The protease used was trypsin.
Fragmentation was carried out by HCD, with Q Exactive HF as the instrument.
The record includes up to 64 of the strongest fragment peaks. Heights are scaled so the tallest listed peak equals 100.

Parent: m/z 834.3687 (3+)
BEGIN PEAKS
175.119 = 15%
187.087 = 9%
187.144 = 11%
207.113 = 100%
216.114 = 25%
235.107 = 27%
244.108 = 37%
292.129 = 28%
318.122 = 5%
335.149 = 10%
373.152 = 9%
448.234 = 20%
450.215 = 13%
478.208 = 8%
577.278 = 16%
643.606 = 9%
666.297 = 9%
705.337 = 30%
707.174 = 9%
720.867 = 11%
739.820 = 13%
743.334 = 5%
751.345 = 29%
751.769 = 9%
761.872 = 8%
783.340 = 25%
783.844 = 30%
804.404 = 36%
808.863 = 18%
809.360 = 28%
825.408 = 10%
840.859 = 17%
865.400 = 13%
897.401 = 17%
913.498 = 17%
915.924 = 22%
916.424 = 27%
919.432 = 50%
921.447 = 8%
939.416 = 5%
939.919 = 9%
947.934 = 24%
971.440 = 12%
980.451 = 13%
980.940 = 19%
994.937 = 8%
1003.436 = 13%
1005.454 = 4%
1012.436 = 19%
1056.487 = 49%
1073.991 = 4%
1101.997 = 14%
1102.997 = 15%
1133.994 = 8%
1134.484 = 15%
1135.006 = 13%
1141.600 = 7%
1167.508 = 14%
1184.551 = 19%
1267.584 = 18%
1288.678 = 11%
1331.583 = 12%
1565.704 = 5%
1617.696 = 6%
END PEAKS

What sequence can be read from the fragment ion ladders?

Precursor (3+) at m/z 834.3687: neutral mass 2500.084 Da.

y series | from C-terminus | start H2O + H+ (19.018):
y1 175.119: +156.101 = R
y2 335.149: +160.030 = C(+57.02)
y3 448.234: +113.085 = L/I
y4 577.278: +129.044 = E
y5 705.337: +128.059 = Q
y6 804.404: +99.067 = V
y7 919.432: +115.028 = D
y8 1056.487: +137.055 = H
y9 1184.551: +128.064 = Q
y10 1331.583: +147.032 = M(+15.99)
Mass difference, last y ion to MH+: 1169.51 = an open gap

b series (read from the N-terminus; start 1.007, a proton):
b2 235.107: +234.100 = a gap that could be A + Y, or F + S, or H + P
b3 292.129: +57.022 = G
b4 478.208: +186.079 = W

b 478.208 plus y 1331.583 differs from the neutral mass plus two protons by 692.31 = an open gap

From these steps alone: (234.100 Da)GW(692.31 Da)M[Oxidation]QHDVQELC[Carbamidomethyl]R. L stands for leucine or isoleucine, which have the same mass.

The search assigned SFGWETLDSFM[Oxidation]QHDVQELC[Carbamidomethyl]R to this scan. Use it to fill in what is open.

234.100 Da is SF, whose residues add up to 234.100.
692.31 Da is ETLDSF, whose residues add up to 692.302.
Whole peptide: calculated 2500.079 Da, measured 2500.084.

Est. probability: 0.99
Explained peaks: 175.119 y1 | 207.113 a2 | 216.114 GW-CO internal | 235.107 b2 | 244.108 GW internal | 292.129 b3 | 318.122 y2-NH3 | 335.149 y2 | 373.152 GWE internal | 448.234 y3 | 450.215 a4 | 478.208 b4 | 577.278 y4 | 666.297 y10²⁺ | 705.337 y5 | 751.345 y12-CH4SO²⁺ | 783.340 y12²⁺ | 783.844 y12²⁺ M+1 | 804.404 y6 | 808.863 y13-CH4SO²⁺ | 809.360 y13-CH4SO²⁺ M+1 | 840.859 y13²⁺ | 865.400 y14-CH4SO²⁺ | 897.401 y14²⁺ | 915.924 y15-CH4SO²⁺ | 916.424 y15-CH4SO²⁺ M+1 | 919.432 y7 | 939.416 y15-NH3²⁺ | 939.919 y15-NH3²⁺ M+1 | 947.934 y15²⁺ | 980.451 y16-CH4SO²⁺ | 1003.436 y16-H2O²⁺ | 1012.436 y16²⁺ | 1056.487 y8 | 1101.997 y18-CH4SO²⁺ | 1133.994 y18²⁺ | 1167.508 y9-NH3 | 1184.551 y9 | 1267.584 y10-CH4SO | 1331.583 y10